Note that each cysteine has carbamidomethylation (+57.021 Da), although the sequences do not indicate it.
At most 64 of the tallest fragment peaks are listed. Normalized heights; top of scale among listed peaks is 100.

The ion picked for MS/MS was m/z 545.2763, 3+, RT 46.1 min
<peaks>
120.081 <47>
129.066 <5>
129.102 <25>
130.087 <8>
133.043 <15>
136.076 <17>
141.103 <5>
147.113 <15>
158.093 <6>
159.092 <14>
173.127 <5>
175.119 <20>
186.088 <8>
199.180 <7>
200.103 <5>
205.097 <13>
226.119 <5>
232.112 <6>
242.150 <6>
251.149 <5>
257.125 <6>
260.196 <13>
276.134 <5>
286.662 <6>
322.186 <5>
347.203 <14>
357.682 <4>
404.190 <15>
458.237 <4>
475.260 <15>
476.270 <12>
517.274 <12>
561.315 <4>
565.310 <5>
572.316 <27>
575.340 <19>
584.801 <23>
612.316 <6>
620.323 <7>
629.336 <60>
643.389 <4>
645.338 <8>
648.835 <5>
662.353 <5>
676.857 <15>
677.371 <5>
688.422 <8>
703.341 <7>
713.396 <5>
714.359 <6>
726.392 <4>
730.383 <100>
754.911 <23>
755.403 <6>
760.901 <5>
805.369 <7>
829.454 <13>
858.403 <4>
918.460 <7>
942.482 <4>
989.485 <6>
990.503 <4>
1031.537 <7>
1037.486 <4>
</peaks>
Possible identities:
#1 FGAQLQCVTGPQATR: high, 99%
Theoretical neutral mass: 1632.8042 Da
Precursor neutral mass: 1632.807 Da
Stretches of unproven order: F1-G2, A13-T14
Ion assignments:
<peaks>
120.081 <47> (imm. F)
129.066 <5> (internal GA)
129.102 <25> (?)
130.087 <8> (?)
133.043 <15> (imm. C(cam))
136.076 <17> (?)
141.103 <5> (?)
147.113 <15> (?)
158.093 <6> (y1-17)
159.092 <14> (?)
173.127 <5> (?)
175.119 <20> (y1)
186.088 <8> (?)
199.180 <7> (?)
200.103 <5> (internal AQ)
205.097 <13> (b2)
226.119 <5> (internal PQ)
232.112 <6> (?)
242.150 <6> (internal QL)
251.149 <5> (?)
257.125 <6> (internal GAQ)
260.196 <13> (?)
276.134 <5> (b3)
286.662 <6> (y5^2+)
322.186 <5> (?)
347.203 <14> (y3)
357.682 <4> (?)
404.190 <15> (b4)
458.237 <4> (y4-17)
475.260 <15> (y4)
476.270 <12> (?)
517.274 <12> (b5)
561.315 <4> (?)
565.310 <5> (?)
572.316 <27> (y5)
575.340 <19> (?)
584.801 <23> (?)
612.316 <6> (y6-17)
620.323 <7> (?)
629.336 <60> (y6)
643.389 <4> (?)
645.338 <8> (b6)
648.835 <5> (?)
662.353 <5> (?)
676.857 <15> (?)
677.371 <5> (?)
688.422 <8> (?)
703.341 <7> (?)
713.396 <5> (?)
714.359 <6> (?)
726.392 <4> (?)
730.383 <100> (y7)
754.911 <23> (?)
755.403 <6> (?)
760.901 <5> (?)
805.369 <7> (b7)
829.454 <13> (y8)
858.403 <4> (?)
918.460 <7> (?)
942.482 <4> (?)
989.485 <6> (y9)
990.503 <4> (?)
1031.537 <7> (?)
1037.486 <4> (?)
</peaks>

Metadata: The sample under study is from Homo sapiens. Sample details: material: extracellular vesicles from monocyte-derived macrophages. The digestion used trypsin. Fragmentation | HCD.